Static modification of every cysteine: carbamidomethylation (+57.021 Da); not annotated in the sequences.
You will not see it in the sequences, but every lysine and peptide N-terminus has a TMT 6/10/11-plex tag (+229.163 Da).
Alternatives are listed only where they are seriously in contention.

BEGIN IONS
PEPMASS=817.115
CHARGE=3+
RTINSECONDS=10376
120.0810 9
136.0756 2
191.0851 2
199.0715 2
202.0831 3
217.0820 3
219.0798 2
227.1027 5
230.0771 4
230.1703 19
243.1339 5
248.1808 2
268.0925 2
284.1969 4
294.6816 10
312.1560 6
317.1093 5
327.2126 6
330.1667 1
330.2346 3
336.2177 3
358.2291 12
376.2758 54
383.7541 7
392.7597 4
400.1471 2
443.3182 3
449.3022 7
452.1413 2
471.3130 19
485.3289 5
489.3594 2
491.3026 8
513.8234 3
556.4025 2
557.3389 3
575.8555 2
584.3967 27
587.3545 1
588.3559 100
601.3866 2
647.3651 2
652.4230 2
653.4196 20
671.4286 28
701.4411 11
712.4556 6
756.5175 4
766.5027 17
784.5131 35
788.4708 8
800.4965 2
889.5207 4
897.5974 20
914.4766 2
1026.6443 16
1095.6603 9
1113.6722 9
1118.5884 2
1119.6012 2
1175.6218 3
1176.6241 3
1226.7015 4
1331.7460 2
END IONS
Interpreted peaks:
| m/z | ion |
|---|---|
| 191.0851 | int. SM-CO |
| 199.0715 | int. ES-H2O |
| 202.0831 | int. SN |
| 217.0820 | int. ES |
| 219.0798 | int. SM |
| 230.0771 | int. ND |
| 230.1703 | cleaved tag |
| 243.1339 | int. LE |
| 294.6816 | y3²⁺ |
| 312.1560 | int. LES-H2O |
| 317.1093 | int. SND |
| 330.1667 | int. LES |
| 330.2346 | a1 |
| 358.2291 | b1 |
| 376.2758 | y1 |
| 443.3182 | a2 |
| 471.3130 | b2 |
| 491.3026 | y2 |
| 556.4025 | a3 |
| 584.3967 | b3 |
| 588.3559 | y3 |
| 653.4196 | b4-H2O |
| 671.4286 | b4 |
| 701.4411 | y4 |
| 756.5175 | a5 |
| 766.5027 | b5-H2O |
| 784.5131 | b5 |
| 788.4708 | y5 |
| 889.5207 | y6 |
| 897.5974 | b6 |
| 1026.6443 | b7 |
| 1095.6603 | b8-H2O |
| 1113.6722 | b8 |
| 1118.5884 | y8 |
| 1119.6012 | y8 M+1 |
| 1226.7015 | b9-H2O |
| 1331.7460 | b10 |
Match: QIISILESMSNDTSLPDK 99%
Chemical formula: C100[13C]8H183N23[15N]2O36S; Monoisotopic mass: 2448.3187 Da; From protein: Mitogen-activated protein kinase kinase kinase 20 (MAP3K20, Q9NYL2); Organism: Homo sapiens; Observed mass: 2448.323 Da

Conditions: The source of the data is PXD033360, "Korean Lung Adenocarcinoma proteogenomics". This sample is of Homo sapiens origin. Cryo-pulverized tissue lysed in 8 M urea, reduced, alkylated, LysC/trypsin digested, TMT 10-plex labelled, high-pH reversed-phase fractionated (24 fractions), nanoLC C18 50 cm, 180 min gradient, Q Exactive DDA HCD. Conditions of this sample: material: lung tissue; clinical group: never-smoker lung adenocarcinoma without EGFR or ALK alteration; extract: tryptic peptides, high-pH reversed-phase fraction, global proteome; fraction: 10. Protease for the digest: trypsin. Note that the data were acquired on Q Exactive with HCD fragmentation.